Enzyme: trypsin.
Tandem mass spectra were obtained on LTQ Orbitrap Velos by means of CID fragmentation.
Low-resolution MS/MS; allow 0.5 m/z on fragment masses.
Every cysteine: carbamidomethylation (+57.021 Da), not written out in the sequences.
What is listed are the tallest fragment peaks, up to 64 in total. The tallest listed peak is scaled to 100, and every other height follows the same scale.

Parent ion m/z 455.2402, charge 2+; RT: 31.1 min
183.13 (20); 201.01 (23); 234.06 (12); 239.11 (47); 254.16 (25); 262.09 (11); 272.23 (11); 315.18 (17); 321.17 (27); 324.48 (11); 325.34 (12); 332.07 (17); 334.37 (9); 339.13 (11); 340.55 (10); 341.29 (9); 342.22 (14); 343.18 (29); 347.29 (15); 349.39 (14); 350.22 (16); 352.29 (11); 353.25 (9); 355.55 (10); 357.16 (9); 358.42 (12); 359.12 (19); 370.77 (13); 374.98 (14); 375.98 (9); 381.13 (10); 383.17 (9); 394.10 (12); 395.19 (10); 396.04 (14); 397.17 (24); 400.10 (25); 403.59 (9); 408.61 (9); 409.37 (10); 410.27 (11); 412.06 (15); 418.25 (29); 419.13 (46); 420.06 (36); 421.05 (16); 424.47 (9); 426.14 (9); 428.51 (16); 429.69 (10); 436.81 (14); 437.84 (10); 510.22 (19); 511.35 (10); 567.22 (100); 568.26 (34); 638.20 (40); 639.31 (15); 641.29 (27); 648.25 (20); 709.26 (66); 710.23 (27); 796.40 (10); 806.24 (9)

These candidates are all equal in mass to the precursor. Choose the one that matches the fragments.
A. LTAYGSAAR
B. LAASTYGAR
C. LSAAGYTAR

Best fit: C

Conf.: 0.99
Fragment annotation:
m/z 567.22: y5
m/z 709.26: y7
m/z 638.20: y6
m/z 568.26: y5 isotope
m/z 343.18: b4
m/z 710.23: y7 isotope
m/z 254.16: b3-H2O
m/z 400.10: b5
m/z 201.01: b2
m/z 510.22: y4
m/z 639.31: y6 isotope
m/z 796.40: y8